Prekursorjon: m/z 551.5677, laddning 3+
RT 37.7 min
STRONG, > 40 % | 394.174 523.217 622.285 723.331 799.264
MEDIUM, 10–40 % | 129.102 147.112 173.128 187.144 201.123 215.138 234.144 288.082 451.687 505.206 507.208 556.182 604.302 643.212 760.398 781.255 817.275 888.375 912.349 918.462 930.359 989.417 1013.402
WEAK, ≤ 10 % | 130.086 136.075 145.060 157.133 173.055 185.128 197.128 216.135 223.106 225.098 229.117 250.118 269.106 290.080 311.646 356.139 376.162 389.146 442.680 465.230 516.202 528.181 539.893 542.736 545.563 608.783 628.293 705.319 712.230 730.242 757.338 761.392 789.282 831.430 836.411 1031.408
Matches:
1. DGDMHSSSLTVEC(+57.02)SK, 99%
Mods: carbamidomethylation on C13
Formula: C64H105N19O28S2
Calculated mass: 1651.6818 Da
Error: -0.3 ppm
Intensity explained: 79%
Organism: Homo sapiens
Residues whose order the peaks leave open: D1-G2, M4-H5
Annotated peaks: 523.22 -> y4 | 723.33 -> y6 | 622.29 -> y5 | 799.26 -> b8-18 | 394.17 -> y3 | 173.13 -> SL-28 internal | 817.28 -> b8 | 505.21 -> y4-18 | 234.14 -> y2 | 912.35 -> b9-18 | 201.12 -> SL internal | 129.10 -> y1-18 | 1013.40 -> b10-18 | 556.18 -> b5 | 643.21 -> b6 | 147.11 -> y1 | 187.14 -> LT-28 internal | 215.14 -> LT internal | 288.08 -> b3 | 930.36 -> b9 | 730.24 -> b7 | 545.56 -> precursor-18(3+) | 173.06 -> b2 | 712.23 -> b7-18 | 311.65 -> y5(2+) | 145.06 -> a2 | 269.11 -> MH internal | 229.12 -> VE internal | 130.09 -> y1-17 | 789.28 -> a8 | 608.78 -> y11-18(2+) | 356.14 -> MHS internal | 705.32 -> y6-18 | 516.20 -> b10(2+) | 290.08 -> EC(+57.02) internal | 1031.41 -> b10 | 216.14 -> y2-18 | 389.15 -> VEC(+57.02) internal | 376.16 -> y3-18 | 197.13 -> LT-18 internal | 225.10 -> HS internal | 836.41 -> y7

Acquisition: In terms of species, the sample is from Homo sapiens. Sample details: strain: K562; treatment: none (nuclear proteome); extract: nuclear extract, FASP digest; method: label-free, SAX fractionation; fraction: SAX pH 8. The protein sample was treated with trypsin for digestion. The fragments were produced by HCD.